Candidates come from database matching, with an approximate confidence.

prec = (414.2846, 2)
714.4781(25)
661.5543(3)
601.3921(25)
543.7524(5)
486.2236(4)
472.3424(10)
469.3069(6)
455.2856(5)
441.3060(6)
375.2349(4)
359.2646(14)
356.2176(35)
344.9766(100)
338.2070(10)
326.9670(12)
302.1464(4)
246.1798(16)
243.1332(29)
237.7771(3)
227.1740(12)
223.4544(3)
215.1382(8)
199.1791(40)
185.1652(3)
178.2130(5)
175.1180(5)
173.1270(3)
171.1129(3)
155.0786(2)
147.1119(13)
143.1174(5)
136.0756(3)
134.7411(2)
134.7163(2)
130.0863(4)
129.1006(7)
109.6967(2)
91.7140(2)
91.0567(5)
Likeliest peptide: IIEILVK - 99%
PTMs: none | Theoretical neutral mass: 826.5528 Da | Intensity explained: 60% | Bond coverage: 6 of 6 | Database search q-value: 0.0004 | Measured neutral mass: 826.555 Da
Annotation:
ion	m/z
y1-H2O	129.1006
y1-NH3	130.0863
y1	147.1119
a2	199.1791
int IE-CO	215.1382
b2	227.1740
int IE	243.1332
y2	246.1798
b3-H2O	338.2070
b3	356.2176
y3	359.2646
a4	441.3060
int EILV	455.2856
b4	469.3069
y4	472.3424
y5	601.3921
y6	714.4781

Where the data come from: Taxonomy: Pyropia haitanensis. Sample conditions: material: thalli; treatment: hydrated (control). The peptides result from digestion with trypsin. The measurements used Orbitrap Fusion Lumos as the mass spectrometer and HCD for fragmentation.